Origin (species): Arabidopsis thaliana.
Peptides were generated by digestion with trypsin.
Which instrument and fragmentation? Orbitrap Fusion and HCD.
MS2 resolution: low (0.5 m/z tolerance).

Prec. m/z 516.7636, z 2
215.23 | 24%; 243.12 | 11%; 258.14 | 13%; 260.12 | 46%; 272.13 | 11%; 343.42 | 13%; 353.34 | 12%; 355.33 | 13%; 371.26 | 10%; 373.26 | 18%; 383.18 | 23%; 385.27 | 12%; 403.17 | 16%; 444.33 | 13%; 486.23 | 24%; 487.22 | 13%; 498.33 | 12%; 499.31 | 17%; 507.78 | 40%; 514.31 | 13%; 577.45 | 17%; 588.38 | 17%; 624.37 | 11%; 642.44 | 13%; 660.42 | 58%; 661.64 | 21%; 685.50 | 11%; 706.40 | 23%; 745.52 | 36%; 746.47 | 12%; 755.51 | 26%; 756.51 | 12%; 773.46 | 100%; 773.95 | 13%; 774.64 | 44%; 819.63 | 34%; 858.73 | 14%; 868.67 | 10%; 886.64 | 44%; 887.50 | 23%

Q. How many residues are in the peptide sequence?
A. A total of 9 residues.

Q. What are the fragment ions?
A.
773.46 b7
660.42 y6
260.12 y2
886.64 b8
507.78 p-H2O++
755.51 b7-H2O
887.50 b8 13C
373.26 b3 or y3
642.44 y6-H2O or b6-H2O
258.14 b2
444.33 b4
355.33 y3-H2O or b3-H2O
514.31 b5-NH3
756.51 b7-H2O 13C
243.12 y2-NH3

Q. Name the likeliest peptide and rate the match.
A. {"KEDASEIIQ": "firm, 99%"}

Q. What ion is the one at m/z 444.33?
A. The ion observed at m/z 444.33 is b4. It represents the first 4 residues (KEDA), charge 1+.